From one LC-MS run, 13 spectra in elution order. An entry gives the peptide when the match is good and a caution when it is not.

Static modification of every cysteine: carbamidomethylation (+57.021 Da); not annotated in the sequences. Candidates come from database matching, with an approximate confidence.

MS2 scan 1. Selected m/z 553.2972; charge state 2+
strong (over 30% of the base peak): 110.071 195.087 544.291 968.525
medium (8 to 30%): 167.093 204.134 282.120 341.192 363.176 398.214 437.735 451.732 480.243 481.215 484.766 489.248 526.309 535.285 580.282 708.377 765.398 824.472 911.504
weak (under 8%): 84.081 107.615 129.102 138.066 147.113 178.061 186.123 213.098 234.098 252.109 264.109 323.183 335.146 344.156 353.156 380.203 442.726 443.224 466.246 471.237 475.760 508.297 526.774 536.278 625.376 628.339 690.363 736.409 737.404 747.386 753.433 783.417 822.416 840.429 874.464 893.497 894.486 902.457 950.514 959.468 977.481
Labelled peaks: {"imm. H": 110.07, "b2": 195.09, "parent-H2O 2+": 544.29, "y10": 968.53, "y9": 911.50, "y4": 398.21, "y2": 204.13, "b9 2+": 451.73, "b10 2+": 480.24, "y5": 526.31, "y10 2+": 484.77, "b8": 765.40, "b6": 580.28, "b3": 282.12, "b7": 708.38, "y3": 341.19, "b5": 481.22, "a2": 167.09, "y8": 824.47, "y10-H2O": 950.51, "imm. K-NH3": 84.08, "y6": 625.38, "y1-H2O": 129.10, "b9": 902.46, "b8-H2O": 747.39, "y9-H2O": 893.50, "b4": 353.16, "b10-H2O 2+": 471.24, "b9-NH3 2+": 443.22, "y3-H2O": 323.18, "a8": 737.40, "y7-NH3": 736.41, "b9-H2O 2+": 442.73, "y2-H2O": 186.12, "a9": 874.46, "y9-NH3": 894.49, "y4-H2O": 380.20, "y7": 753.43, "y1": 147.11, "y10-H2O 2+": 475.76, "b3-H2O": 264.11, "internal GHG": 252.11, "b4-H2O": 335.15, "b7-H2O": 690.36, "internal GSAQ": 344.16}
Peptide call: HGSAQVKGHGK
Confidence in the match: 0.99
Formula: C46H76N18O14
Protein match: Hemoglobin subunit alpha (HBA1, P69905)
Residues: 51-61
Species: Homo sapiens
Precursor neutral mass: 1104.580 Da
Specificity: one end was not made by the enzyme

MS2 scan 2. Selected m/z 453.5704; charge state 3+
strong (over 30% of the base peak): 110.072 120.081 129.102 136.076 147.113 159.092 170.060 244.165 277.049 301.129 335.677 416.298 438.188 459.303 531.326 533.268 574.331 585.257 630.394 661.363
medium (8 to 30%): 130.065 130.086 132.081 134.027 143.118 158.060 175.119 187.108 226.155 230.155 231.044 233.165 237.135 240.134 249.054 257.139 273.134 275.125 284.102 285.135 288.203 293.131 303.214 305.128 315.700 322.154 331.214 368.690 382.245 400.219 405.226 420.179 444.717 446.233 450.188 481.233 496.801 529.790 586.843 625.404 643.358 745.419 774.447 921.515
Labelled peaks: {"y6": 661.36, "y1-H2O": 129.10, "imm. Y": 136.08, "imm. H": 110.07, "y4": 459.30, "imm. F": 120.08, "b3": 438.19, "b2": 301.13, "b4": 585.26, "y1": 147.11, "y5": 574.33, "internal HF": 285.14, "y9 2+": 529.79, "y7": 774.45, "y4 2+": 230.16, "y1-NH3": 130.09, "y8": 921.52, "internal HH": 275.13, "b3-H2O": 420.18, "internal HF-CO": 257.14, "b4 2+": 293.13, "y2": 303.21, "a2": 273.13, "y6-H2O": 643.36}
Peptide call: YHHFISDGVRK
Confidence in the match: 0.99
Formula: C62H91N19O16
Protein match: Complement C3 (C3, P01024)
Residues: 917-927
Species: Homo sapiens
Precursor neutral mass: 1357.689 Da
Specificity: one end was not made by the enzyme

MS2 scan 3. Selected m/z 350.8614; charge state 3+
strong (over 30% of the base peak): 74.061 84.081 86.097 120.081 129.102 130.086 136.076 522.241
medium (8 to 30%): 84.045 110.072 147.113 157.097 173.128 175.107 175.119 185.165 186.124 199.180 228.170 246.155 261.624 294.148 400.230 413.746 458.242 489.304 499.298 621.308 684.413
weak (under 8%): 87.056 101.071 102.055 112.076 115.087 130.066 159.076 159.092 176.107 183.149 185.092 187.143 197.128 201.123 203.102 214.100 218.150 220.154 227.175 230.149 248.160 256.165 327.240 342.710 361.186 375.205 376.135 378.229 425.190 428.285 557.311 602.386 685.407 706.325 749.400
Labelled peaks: {"y1-H2O": 129.10, "y1 2+": 74.06, "imm. K-NH3": 84.08, "y1-NH3": 130.09, "y4": 522.24, "y1": 147.11, "y4-CH4SO": 458.24, "a2": 175.11, "y5": 621.31, "y2": 294.15, "y4 2+": 261.62, "y5-CH4SO": 557.31, "b2": 203.10, "y2-CH4SO": 230.15, "b5-H2O 2+": 256.17, "y6": 749.40, "y3": 425.19, "y6 2+": 375.21, "y6-CH4SO": 685.41, "internal PMM(ox)": 376.14, "b2-H2O": 185.09, "internal VKV": 327.24, "internal TVKV": 428.29}
Peptide call: TTVKVPMM(ox)K
Confidence in the match: 0.90
Not ruled out: TTVKVPM(ox)MK (0.05)
Too few site-determining ions to place the modification firmly.
Formula: C45H83N11O13S2
Protein match: Alpha-1-antitrypsin (SERPINA1, P01009)
Residues: 238-246
Species: Homo sapiens
Precursor neutral mass: 1049.562 Da
Specificity: one end was not made by the enzyme

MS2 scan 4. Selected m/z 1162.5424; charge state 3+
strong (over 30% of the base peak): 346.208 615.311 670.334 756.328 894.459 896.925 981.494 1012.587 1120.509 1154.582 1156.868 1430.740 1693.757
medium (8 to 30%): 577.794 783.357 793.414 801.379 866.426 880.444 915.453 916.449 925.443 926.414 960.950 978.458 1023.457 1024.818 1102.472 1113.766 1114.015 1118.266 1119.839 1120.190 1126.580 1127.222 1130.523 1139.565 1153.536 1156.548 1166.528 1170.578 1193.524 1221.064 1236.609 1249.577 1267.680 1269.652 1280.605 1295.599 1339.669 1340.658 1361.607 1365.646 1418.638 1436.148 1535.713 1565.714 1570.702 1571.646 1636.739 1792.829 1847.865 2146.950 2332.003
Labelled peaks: {"b8": 756.33, "y13": 1154.58, "y4": 346.21, "y7": 615.31, "y20 2+": 896.93, "b19": 1693.76, "parent-NH3 3+": 1156.87, "y15 2+": 670.33, "y13 2+": 577.79, "y21 2+": 925.44, "b18": 1636.74, "y31 2+": 1365.65, "b24": 2146.95, "b10": 926.41, "parent-H2O 3+": 1156.55, "y15": 1339.67, "b26 2+": 1166.53, "y9": 801.38, "b25 2+": 1102.47, "y22 2+": 960.95, "b17": 1565.71, "b15": 1361.61, "b32 2+": 1436.15, "y21-H2O 2+": 916.45, "b13": 1193.52, "b35 2+": 1570.70, "b11": 1023.46, "b17 2+": 783.36, "y29 2+": 1280.61, "y20": 1792.83, "b26": 2332.00, "b16": 1418.64}
Peptide call: GAP(ox)GDRGEP(ox)GPP(ox)GPAGFAGPP(ox)GADGQPGAKGEPGDAGAK
Confidence in the match: 0.35
Precursor neutral mass: 3484.605 Da

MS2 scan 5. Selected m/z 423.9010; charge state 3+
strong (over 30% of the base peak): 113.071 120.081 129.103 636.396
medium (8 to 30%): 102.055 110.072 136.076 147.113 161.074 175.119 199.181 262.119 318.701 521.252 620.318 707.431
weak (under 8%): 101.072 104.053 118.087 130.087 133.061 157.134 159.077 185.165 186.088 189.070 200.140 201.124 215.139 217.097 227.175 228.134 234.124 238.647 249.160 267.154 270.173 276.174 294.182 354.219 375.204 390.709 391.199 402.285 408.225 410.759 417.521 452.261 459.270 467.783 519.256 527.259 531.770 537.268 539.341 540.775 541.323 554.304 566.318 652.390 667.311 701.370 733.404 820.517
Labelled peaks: {"imm. F": 120.08, "y5": 636.40, "internal FN": 262.12, "y6": 707.43, "a2": 161.07, "imm. H": 110.07, "y5 2+": 318.70, "y1": 175.12, "internal NI-CO": 200.14, "y6 2+": 354.22, "internal NI": 228.13, "y4 2+": 270.17, "b2": 189.07, "y9 2+": 541.32, "y7": 820.52, "y8 2+": 467.78, "internal FNI": 375.20, "y3": 402.29, "internal FN-CO": 234.12, "y4": 539.34, "y7 2+": 410.76, "y8-NH3 2+": 459.27, "imm. M": 104.05}
Peptide call: GMFNIAPHKVR
Confidence in the match: 0.99
Formula: C57H92N18O13S
Protein match: Collagen alpha-6(VI) chain (COL6A6, A6NMZ7)
Residues: 464-474
Species: Homo sapiens
Precursor neutral mass: 1268.681 Da
Specificity: one end was not made by the enzyme

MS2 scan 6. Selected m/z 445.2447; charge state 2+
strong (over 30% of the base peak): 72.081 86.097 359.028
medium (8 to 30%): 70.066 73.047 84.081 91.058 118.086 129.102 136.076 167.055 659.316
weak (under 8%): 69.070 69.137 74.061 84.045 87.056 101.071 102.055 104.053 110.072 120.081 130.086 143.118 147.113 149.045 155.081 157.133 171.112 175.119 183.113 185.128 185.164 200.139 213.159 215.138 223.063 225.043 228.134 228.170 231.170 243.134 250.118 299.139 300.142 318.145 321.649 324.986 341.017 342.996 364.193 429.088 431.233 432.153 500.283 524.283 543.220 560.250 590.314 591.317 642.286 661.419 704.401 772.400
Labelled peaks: nothing assigned
Peptide call: no peptide assigned
Precursor neutral mass: 888.475 Da

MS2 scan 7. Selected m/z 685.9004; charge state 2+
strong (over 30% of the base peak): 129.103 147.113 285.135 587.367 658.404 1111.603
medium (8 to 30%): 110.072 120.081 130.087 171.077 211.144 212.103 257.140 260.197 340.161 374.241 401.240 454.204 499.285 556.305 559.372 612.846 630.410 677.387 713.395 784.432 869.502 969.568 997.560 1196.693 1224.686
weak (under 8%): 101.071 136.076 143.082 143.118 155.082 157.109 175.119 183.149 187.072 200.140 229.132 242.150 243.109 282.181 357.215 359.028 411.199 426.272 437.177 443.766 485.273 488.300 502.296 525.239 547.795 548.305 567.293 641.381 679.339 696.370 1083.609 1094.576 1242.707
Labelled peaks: {"b6": 658.40, "b5": 587.37, "y1-H2O": 129.10, "b10": 1111.60, "y1": 147.11, "parent-NH3 2+": 677.39, "b8": 869.50, "b9": 997.56, "y2": 260.20, "y6": 713.40, "y1-NH3": 130.09, "a6": 630.41, "internal PNQ": 340.16, "a11": 1196.69, "b11": 1224.69, "internal PNQN": 454.20, "imm. F": 120.08, "y7": 784.43, "y3": 374.24, "a9": 969.57, "b9 2+": 499.29, "a5": 559.37, "internal PN": 212.10, "b11 2+": 612.85, "b10 2+": 556.31, "imm. Q": 101.07, "y6-NH3": 696.37, "b4": 488.30, "a10": 1083.61, "y3-NH3": 357.22, "b6-NH3": 641.38, "y4-NH3": 485.27, "internal PNQNL": 567.29, "b10-NH3": 1094.58, "internal AVA": 242.15, "b10-NH3 2+": 547.80, "internal NQ": 243.11, "y4": 502.30, "internal APNQ": 411.20}
Peptide call: RLFAVAPNQNLK
Confidence in the match: 0.99
Formula: C62H103N19O16
Protein match: Collagen alpha-2(VI) chain (COL6A2, P12110)
Residues: 186-197
Species: Homo sapiens
Precursor neutral mass: 1369.786 Da
Specificity: one end was not made by the enzyme

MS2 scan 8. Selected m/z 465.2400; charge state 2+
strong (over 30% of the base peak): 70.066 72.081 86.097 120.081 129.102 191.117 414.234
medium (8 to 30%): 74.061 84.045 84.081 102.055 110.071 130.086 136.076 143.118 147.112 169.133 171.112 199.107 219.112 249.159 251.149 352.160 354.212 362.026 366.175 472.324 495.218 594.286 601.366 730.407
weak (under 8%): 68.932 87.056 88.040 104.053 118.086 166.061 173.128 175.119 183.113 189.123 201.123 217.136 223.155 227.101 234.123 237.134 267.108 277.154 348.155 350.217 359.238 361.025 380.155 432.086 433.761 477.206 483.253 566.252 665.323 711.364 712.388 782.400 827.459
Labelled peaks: {"imm. F": 120.08, "a2": 191.12, "imm. V": 72.08, "imm. H": 110.07, "b2": 219.11, "imm. E-H2O": 84.05, "y3": 354.21, "internal EVEH": 495.22, "internal VEH": 366.18, "imm. E": 102.06, "y6": 711.36, "y7": 782.40, "y1": 118.09, "b3": 348.16, "y4": 483.25}
Peptide call: FAEVEHVV
Confidence in the match: 0.80
Precursor neutral mass: 928.465 Da

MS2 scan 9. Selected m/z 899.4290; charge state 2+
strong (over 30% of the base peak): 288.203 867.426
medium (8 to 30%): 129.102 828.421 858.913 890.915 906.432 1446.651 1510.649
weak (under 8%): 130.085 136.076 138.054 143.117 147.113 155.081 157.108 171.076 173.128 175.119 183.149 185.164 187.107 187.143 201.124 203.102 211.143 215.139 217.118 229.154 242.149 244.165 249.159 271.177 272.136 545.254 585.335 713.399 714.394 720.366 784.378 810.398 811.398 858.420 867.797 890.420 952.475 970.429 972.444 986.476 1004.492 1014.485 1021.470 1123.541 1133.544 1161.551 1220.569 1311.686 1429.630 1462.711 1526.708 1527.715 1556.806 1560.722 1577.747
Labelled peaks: {"b8-H2O": 867.43, "y2": 288.20, "b7": 828.42, "b13-CH4SO": 1446.65, "y8-CH4SO": 906.43, "parent-NH3 2+": 890.92, "b13": 1510.65, "y1": 175.12, "y8": 970.43, "b2": 272.14, "parent-H2O 2+": 890.42, "b9": 1014.49, "b7-NH3": 811.40, "y6-CH4SO": 720.37, "internal SL": 201.12, "b6": 713.40, "b10": 1161.55, "y13-CH4SO": 1462.71, "y13 13C": 1527.72, "y2-NH3": 271.18, "b5": 585.34, "internal SL-CO": 173.13, "internal LQ": 242.15, "y13": 1526.71, "y14-CH4SO": 1577.75, "y1-H2O": 157.11}
Peptide call: RDSLLQDGEFSM(ox)DLR
Confidence in the match: 0.99
Formula: C74H120N22O28S
Protein match: Profilin-1 (PFN1, P07737)
Residues: 75-89
Species: Homo sapiens
Precursor neutral mass: 1796.843 Da
Specificity: one end was not made by the enzyme

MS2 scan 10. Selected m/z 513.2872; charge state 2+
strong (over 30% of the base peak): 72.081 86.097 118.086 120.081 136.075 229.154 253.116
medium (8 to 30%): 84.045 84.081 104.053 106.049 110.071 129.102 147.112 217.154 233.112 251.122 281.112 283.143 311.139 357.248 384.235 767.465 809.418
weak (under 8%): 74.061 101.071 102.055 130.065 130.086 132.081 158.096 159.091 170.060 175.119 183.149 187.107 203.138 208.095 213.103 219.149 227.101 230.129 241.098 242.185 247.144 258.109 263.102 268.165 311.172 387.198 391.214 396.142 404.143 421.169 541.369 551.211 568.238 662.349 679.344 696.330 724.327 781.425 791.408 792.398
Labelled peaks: {"imm. V": 72.08, "imm. L/I": 86.10, "imm. F": 120.08, "imm. Y": 136.08, "y1": 118.09, "internal YF-CO": 283.14, "imm. K-NH3": 84.08, "internal YF": 311.14, "b6": 809.42, "y2": 217.15, "imm. E-H2O": 84.05, "imm. Q": 101.07, "internal FV-CO": 219.15, "internal QEY": 421.17, "b2": 242.19, "a6": 781.43, "internal FV": 247.14, "b5": 662.35, "imm. E": 102.06, "b6-NH3": 792.40, "internal QEYF": 568.24, "internal QE": 258.11, "b6-H2O": 791.41}
Peptide call: LKQEYFVV
Confidence in the match: 0.35
Precursor neutral mass: 1024.560 Da

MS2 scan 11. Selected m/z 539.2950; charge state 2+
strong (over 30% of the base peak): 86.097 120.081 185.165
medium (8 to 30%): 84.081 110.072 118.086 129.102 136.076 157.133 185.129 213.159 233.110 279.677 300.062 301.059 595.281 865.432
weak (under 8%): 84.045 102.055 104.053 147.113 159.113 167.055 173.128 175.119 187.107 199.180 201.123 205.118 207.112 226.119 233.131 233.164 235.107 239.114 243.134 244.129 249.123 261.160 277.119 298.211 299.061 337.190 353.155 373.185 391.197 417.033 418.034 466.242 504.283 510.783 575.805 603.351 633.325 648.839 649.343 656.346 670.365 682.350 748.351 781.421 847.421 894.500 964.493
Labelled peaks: {"imm. L/I": 86.10, "imm. F": 120.08, "a2": 185.17, "y1": 118.09, "imm. K-NH3": 84.08, "y7": 865.43, "y2": 233.11, "b2": 213.16, "imm. E": 102.06, "imm. E-H2O": 84.05, "internal DK": 244.13, "internal DKFL": 504.28, "internal DKF": 391.20, "b5": 603.35, "internal FL-CO": 233.16, "y7-H2O": 847.42, "y8": 964.49, "internal FL": 261.16, "internal LE": 243.13}
Peptide call: LVDKFLEDV
Confidence in the match: 0.60
Precursor neutral mass: 1076.575 Da

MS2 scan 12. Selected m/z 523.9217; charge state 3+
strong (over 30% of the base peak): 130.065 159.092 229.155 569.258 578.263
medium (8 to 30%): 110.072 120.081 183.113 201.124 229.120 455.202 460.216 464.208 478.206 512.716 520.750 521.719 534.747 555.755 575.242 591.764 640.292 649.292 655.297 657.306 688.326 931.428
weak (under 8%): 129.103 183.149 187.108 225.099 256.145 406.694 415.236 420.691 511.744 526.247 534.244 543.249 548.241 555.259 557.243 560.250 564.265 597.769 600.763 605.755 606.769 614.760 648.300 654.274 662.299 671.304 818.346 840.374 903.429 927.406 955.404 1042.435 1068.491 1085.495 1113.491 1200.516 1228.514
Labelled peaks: {"y2": 229.16, "b10-H2O 2+": 569.26, "imm. W": 159.09, "b10 2+": 578.26, "b9 2+": 534.75, "b2": 229.12, "imm. H": 110.07, "a2": 201.12, "b8": 931.43, "internal DTSR": 460.22, "b6": 688.33, "b11-H2O 2+": 662.30, "b11 2+": 671.30, "a8": 903.43, "y3": 415.24, "internal HS": 225.10, "b9": 1068.49}
Peptide call: LDTSRDGWHSWPI
Confidence in the match: 0.98
Formula: C71H100N20O21
Protein match: Hemopexin (HPX, P02790)
Residues: 285-297
Species: Homo sapiens
Precursor neutral mass: 1568.743 Da
Specificity: one end was not made by the enzyme

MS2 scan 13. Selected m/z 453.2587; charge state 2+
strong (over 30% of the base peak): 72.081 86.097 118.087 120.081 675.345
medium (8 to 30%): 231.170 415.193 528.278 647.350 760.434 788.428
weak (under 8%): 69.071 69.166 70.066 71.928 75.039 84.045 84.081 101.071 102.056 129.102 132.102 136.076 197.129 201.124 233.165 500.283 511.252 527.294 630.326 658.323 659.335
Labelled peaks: {"imm. L/I": 86.10, "b5": 675.35, "imm. V": 72.08, "y1": 118.09, "imm. F": 120.08, "a5": 647.35, "b4": 528.28, "a6": 760.43, "b6": 788.43, "y2": 231.17, "b3": 415.19, "a4": 500.28, "b5-NH3": 658.32, "imm. E-H2O": 84.05, "b4-NH3": 511.25, "imm. E": 102.06}
Peptide call: REELFIV
Confidence in the match: 0.90
Formula: C42H68N10O12
Protein match: Aldo-keto reductase family 1 member B1 (AKR1B1, P15121)
Residues: 70-76
Species: Homo sapiens
Precursor neutral mass: 904.503 Da
Specificity: one end was not made by the enzyme

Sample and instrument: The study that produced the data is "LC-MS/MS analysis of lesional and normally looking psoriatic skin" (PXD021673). Organism of origin: Homo sapiens. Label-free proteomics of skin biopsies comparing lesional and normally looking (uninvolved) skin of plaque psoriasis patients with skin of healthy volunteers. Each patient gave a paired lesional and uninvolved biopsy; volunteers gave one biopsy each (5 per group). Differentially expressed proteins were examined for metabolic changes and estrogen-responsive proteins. Proteins were cut into peptides with trypsin. The spectra come from Q Exactive, and fragmentation was by HCD.